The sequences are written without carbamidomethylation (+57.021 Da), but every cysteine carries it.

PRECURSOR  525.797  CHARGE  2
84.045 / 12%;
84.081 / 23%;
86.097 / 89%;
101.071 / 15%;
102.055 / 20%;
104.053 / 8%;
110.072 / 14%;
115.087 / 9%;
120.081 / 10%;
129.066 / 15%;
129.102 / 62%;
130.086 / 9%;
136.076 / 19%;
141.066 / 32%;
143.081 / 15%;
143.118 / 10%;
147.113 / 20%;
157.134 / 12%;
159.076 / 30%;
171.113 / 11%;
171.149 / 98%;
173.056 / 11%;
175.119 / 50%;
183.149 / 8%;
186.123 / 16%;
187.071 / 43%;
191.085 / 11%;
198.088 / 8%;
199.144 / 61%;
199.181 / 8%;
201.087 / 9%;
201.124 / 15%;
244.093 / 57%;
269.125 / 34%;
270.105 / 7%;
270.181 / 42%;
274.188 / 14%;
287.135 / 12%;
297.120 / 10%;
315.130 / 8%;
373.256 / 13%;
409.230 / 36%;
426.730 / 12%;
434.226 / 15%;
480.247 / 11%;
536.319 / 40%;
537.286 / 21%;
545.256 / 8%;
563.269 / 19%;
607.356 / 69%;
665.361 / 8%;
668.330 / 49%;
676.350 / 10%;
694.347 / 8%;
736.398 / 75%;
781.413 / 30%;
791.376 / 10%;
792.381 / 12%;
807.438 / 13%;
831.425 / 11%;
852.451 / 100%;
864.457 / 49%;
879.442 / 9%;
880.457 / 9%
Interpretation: VVALMQPHR - firm
Formula: C46H79N15O11S; Explained intensity: 40%; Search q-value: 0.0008; From protein: UDP-N-acetylmuramate--L-alanine ligase (murC, A0ABX6EK46); Position in protein: 359-367; Measured neutral mass: 1049.579 Da
Labelled peaks:
852.45 → y7
171.15 → a2
86.10 → imm L/I
199.14 → b2
175.12 → y1
668.33 → y5
270.18 → b3
409.23 → y3
781.41 → y6
537.29 → y4
101.07 → imm Q
110.07 → imm H
84.05 → imm Q-NH3
426.73 → y7²⁺
104.05 → imm M
Probable second peptide in the scan: ADGAEAYVVR (2+), giving b2 187.07, b3 244.09, y2 274.19, b4 315.13, y3 373.26, y4 536.32, y5 607.36, y6 736.40, y7 807.44, y8 864.46

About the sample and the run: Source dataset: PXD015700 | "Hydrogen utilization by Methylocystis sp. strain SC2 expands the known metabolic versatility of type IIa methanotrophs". The sample is from Methylocystis hydrogenophila. Experimental condition: strain: SC2; material: cells. Digestion enzyme: trypsin. Note that the instrument was Q Exactive.